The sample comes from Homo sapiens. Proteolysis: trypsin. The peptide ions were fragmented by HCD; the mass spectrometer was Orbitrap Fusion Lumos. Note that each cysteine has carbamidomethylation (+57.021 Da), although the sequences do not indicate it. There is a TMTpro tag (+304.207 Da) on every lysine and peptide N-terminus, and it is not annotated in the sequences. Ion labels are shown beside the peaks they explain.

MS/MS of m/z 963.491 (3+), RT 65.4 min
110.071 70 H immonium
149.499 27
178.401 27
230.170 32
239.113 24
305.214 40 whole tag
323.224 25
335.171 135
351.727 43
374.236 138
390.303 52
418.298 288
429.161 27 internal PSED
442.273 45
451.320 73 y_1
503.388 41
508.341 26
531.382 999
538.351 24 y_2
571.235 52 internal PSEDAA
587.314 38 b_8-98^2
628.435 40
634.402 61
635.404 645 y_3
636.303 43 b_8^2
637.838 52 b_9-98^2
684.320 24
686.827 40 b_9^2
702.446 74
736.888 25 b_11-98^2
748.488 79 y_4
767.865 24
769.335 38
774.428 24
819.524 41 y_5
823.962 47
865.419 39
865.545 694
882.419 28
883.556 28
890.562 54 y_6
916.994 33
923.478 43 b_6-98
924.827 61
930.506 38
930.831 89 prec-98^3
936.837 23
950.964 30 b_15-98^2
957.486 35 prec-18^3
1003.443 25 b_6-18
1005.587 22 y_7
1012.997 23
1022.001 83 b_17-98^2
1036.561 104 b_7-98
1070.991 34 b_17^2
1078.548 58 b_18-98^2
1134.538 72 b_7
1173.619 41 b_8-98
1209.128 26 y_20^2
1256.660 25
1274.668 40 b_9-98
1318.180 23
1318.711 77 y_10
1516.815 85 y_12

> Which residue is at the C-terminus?
Lysine, symbol K.

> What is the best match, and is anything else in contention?
S(ph)PSTTYLHTPTPSEDAAIPSK 98%

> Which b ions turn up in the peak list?
b7, b8, b9 and b17.

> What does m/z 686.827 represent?
That peak, m/z 686.827, is b_9^2: the first 9 residues (SPSTTYLHT), charge 2+.